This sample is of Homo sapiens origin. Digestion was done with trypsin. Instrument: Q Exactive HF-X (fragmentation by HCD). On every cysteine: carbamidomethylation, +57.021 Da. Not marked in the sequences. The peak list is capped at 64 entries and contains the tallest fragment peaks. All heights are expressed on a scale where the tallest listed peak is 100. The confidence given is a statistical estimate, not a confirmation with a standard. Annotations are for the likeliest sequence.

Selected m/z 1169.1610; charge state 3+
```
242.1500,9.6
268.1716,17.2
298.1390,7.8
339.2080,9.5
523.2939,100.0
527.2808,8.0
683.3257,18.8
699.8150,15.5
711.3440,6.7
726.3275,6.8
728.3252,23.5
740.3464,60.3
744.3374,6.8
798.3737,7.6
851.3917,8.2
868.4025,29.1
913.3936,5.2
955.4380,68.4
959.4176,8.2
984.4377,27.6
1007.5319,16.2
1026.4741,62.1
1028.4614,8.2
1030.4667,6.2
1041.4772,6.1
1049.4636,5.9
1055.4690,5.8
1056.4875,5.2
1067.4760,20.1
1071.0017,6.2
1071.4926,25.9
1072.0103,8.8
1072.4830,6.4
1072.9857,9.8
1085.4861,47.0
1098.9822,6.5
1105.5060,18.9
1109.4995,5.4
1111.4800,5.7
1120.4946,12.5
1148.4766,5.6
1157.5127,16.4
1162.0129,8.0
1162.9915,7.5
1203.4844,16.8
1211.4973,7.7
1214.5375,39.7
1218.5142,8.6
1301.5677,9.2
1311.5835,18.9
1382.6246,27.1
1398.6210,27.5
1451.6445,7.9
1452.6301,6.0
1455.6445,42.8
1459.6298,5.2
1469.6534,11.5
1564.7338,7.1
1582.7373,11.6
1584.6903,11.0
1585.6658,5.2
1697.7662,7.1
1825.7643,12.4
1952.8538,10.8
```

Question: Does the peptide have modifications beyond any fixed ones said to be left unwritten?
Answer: The answer is yes: phosphorylation on S18 and a heavy SILAC label on R35.

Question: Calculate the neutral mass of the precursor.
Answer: Multiplying (m/z − 1.00728) by 3 gives a neutral mass of 3504.461 Da.

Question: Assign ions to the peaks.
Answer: 242.1500 b_2; 268.1716 y_2; 298.1390 internal PEA; 339.2080 y_3; 523.2939 y_5; 683.3257 y_6; 699.8150 y_14(2+); 711.3440 b_7; 726.3275 b_15-H2O(2+); 728.3252 y_15(2+); 740.3464 y_7; 798.3737 b_8; 868.4025 y_8; 955.4380 y_9; 984.4377 b_10; 1026.4741 y_10; 1067.4760 b_11-H2O; 1085.4861 b_11; 1157.5127 y_11; 1162.0129 y_24-H3PO4(2+); 1214.5375 y_12; 1301.5677 y_13; 1311.5835 b_13; 1382.6246 b_14; 1398.6210 y_14; 1451.6445 b_15-H2O; 1452.6301 b_15-NH3; 1455.6445 y_15; 1469.6534 b_15; 1564.7338 b_16-H2O; 1582.7373 b_16; 1584.6903 y_16; 1697.7662 b_17; 1825.7643 y_19-H3PO4; 1952.8538 b_20-H3PO4

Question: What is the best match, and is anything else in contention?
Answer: LQGTSSHSADTPEASLDS[Phospho]GEGPSGMASQGCPSASR[Label:13C(6)]
Conf.: very strong

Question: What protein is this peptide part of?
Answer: Death domain-associated protein 6 (DAXX, Q9UER7), residues 398 to 432.

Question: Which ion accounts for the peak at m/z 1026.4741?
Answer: Assignment for m/z 1026.4741: y_10, i.e. the last 10 residues (ASQGCPSASR), charge 1+.

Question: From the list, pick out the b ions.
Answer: b2, b7, b8, b10, b11, b13, b14, b15, b16 and b17.